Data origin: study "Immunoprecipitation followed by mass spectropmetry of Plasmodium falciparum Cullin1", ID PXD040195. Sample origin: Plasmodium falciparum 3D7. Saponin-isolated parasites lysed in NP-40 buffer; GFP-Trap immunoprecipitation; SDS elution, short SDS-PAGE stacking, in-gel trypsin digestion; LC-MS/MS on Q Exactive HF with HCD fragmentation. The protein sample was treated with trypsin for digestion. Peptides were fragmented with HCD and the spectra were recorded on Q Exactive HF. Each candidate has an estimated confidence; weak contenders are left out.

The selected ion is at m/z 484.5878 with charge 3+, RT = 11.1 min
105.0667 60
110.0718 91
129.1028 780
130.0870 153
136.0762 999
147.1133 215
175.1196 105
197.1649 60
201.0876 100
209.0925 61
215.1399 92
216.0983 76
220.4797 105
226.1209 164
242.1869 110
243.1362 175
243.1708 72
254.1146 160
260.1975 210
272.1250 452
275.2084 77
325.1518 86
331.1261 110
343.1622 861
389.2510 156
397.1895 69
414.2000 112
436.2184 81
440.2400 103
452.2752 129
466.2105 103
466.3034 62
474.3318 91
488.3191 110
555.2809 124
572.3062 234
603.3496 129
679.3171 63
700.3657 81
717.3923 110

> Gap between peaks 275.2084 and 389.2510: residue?
gap=114.0426; residue=asparagine (N); residue mass=114.0429

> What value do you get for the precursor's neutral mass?
From (m/z − 1.00728) × 3 we get 1450.742 Da.

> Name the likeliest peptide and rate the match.
KLSQDYNDVNKK, probability 0.99

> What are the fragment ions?
129.1028 → y1-H2O
130.0870 → y1-NH3
136.0762 → immonium Y
147.1133 → y1
242.1869 → b2
275.2084 → y2
331.1261 → internal SQD
389.2510 → y3
488.3191 → y4
555.2809 → b5-NH3
572.3062 → b5
603.3496 → y5
700.3657 → y6-NH3
717.3923 → y6

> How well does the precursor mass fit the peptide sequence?
That is an error of 0.0 ppm, since the calculated m/z is 484.5878.

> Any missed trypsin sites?
Yes: after K1 and K11 (2 in all).

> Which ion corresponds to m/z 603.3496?
Ion y5 is the peak at m/z 603.3496: the last 5 residues (DVNKK), charge 1+.